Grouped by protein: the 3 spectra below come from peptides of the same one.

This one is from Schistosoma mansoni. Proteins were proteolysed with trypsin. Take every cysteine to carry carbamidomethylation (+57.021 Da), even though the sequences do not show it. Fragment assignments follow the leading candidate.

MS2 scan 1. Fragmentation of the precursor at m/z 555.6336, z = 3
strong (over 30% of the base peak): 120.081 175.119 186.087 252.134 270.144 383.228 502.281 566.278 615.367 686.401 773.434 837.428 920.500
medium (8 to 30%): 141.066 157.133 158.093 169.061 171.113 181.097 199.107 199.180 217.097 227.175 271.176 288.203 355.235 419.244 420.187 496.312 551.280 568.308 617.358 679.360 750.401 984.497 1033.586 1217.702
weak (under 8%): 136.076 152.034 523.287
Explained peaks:
- F immonium, 120.081
- y7-CH4SO, 773.434
- y8-CH4SO, 920.500
- y4-CH4SO, 502.281
- y4, 566.278
- y5-CH4SO, 615.367
- int PTA, 270.144
- y6-CH4SO, 686.401
- int PTAL, 383.228
- y7, 837.428
- int PTA-H2O, 252.134
- b2, 186.087
- y1, 175.119
- y5, 679.360
- b2-NH3, 169.061
- y6, 750.401
- b6, 568.308
- y3, 419.244
- b6-NH3, 551.280
- y9-CH4SO, 1033.586
- int PTALL, 496.312
- a2, 158.093
- y2, 288.203
- y8, 984.497
- y11-CH4SO, 1217.702
- y2-NH3, 271.176
Best match: ANPTALLFSAIM[Oxidation]MLR
Confidence: strong, 95%

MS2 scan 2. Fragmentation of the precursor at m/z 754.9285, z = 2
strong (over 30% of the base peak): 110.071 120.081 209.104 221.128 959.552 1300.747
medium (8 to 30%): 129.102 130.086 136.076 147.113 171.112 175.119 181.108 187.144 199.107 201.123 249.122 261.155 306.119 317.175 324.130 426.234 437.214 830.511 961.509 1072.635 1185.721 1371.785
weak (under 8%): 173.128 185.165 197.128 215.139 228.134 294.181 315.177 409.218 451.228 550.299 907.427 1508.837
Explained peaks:
- H immonium, 110.071
- b2, 209.104
- y12, 1300.747
- y9, 959.552
- y13, 1371.785
- y10, 1072.635
- b3, 324.130
- y1, 175.119
- y8, 830.511
- a2, 181.108
- y11, 1185.721
- b4, 437.214
- b3-H2O, 306.119
- int AV, 171.112
- int TI-CO, 187.144
- a4, 409.218
- int TI, 215.139
- prec, 1508.837
- int TI-H2O, 197.128
- b5, 550.299
Best match: HADLIESAVLATIR
Confidence: very strong, 99%

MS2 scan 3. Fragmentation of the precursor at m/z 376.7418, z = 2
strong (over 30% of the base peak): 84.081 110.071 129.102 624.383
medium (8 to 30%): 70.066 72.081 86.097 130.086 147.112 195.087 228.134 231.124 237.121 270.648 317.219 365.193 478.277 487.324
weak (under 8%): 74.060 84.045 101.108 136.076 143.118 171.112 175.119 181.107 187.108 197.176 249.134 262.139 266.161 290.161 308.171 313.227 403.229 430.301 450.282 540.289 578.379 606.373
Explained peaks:
- K-NH3 immonium, 84.081
- y1-H2O, 129.102
- H immonium, 110.071
- y6, 624.383
- y1, 147.112
- y1-NH3, 130.086
- L/I immonium, 86.097
- y5, 487.324
- int HGIG, 365.193
- int GIG, 228.134
- y3, 317.219
- int HGI, 308.171
- y4, 430.301
- a1, 101.108
- a6, 578.379
- b2-NH3, 249.134
- b2, 266.161
- b6, 606.373
Best match: KHGIGLK
Confidence: very strong, 99%

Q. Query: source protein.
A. Isocitrate dehydrogenase [NAD] subunit, mitochondrial (A0A3Q0KUU4).

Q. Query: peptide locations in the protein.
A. KHGIGLK (82-88), ANPTALLFSAIMMLR (293-307), HADLIESAVLATIR (314-327).

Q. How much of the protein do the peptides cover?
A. Coverage by residue: 36 of 360 (10%).